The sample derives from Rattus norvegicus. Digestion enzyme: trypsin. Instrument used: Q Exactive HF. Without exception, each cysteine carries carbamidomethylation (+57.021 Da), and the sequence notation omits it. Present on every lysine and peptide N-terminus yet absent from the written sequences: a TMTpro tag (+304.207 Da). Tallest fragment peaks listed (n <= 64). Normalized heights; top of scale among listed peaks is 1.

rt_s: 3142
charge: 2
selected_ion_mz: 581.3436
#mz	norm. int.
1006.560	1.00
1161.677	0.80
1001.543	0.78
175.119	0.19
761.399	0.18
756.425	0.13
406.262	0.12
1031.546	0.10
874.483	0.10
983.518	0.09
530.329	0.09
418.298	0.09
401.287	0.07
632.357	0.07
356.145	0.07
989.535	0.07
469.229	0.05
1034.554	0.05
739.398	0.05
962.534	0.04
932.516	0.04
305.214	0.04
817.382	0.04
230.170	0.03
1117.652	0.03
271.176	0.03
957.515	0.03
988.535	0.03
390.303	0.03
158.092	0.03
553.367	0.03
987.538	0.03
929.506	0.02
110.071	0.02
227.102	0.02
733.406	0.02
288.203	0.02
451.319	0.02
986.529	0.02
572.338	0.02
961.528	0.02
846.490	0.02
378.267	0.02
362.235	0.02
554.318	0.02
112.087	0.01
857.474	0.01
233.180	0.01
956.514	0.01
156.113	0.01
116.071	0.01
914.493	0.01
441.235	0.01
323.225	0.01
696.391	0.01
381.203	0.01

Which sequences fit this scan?
TPEELLR
Confidence: 0.99

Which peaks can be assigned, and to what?
* 112.087 = Imm-R-NH3
* 158.092 = y1-NH3
* 175.119 = y1
* 271.176 = y2-NH3
* 288.203 = y2
* 305.214 = tag ion
* 356.145 = internal PEE
* 378.267 = a1
* 401.287 = y3
* 406.262 = b1
* 469.229 = internal PEEL
* 530.329 = y4
* 572.338 = prec-H2O(2+)
* 632.357 = b3
* 733.406 = a4
* 739.398 = y6-NH3
* 756.425 = y6
* 761.399 = b4
* 846.490 = a5
* 874.483 = b5
* 1161.677 = prec